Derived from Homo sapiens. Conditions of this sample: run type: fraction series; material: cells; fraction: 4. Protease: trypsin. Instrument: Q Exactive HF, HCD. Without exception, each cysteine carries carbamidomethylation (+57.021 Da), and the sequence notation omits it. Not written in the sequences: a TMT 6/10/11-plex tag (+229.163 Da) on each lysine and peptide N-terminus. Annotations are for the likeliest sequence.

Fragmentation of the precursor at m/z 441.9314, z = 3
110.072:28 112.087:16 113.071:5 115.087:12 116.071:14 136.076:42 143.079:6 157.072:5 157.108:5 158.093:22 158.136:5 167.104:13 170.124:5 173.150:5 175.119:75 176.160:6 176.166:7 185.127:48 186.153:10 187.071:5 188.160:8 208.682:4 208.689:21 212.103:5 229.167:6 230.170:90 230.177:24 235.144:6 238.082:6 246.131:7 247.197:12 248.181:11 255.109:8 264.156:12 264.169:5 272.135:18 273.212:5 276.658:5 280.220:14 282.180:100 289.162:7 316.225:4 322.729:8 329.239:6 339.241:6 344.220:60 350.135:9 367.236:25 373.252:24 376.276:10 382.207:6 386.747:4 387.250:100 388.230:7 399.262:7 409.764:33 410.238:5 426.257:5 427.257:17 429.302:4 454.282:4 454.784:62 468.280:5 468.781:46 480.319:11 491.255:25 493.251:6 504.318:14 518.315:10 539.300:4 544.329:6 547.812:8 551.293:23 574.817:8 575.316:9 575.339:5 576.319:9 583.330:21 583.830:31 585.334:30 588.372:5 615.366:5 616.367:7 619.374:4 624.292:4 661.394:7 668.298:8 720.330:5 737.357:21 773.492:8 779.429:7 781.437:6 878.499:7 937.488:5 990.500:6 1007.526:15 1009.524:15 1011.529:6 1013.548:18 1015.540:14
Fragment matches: 175.119 [y1], 289.162 [y2], 388.230 [y3], 551.293 [y4], 737.357 [y6], 322.729 [b2^2], 773.492 [b3], 387.250 [b3^2], 468.781 [b4^2], 518.315 [b5^2], 575.339 [b6^2], 157.108 [y1-18], 158.093 [y1-17], 272.135 [y2-17], 720.330 [y6-17], 350.135 [int(GEY)], 112.087 [immonium R-17], 136.076 [immonium Y], 230.170 [whole tag]
Hits:
1) KGEYVNR	very strong, 99%
Calculated monoisotopic mass: 1322.7712 Da | Matched intensity: 33% | Backbone bonds with an ion: 6 of 6 | Source protein: E3 ubiquitin-protein ligase RNF213 (RNF213, Q63HN8) | Location: 472-478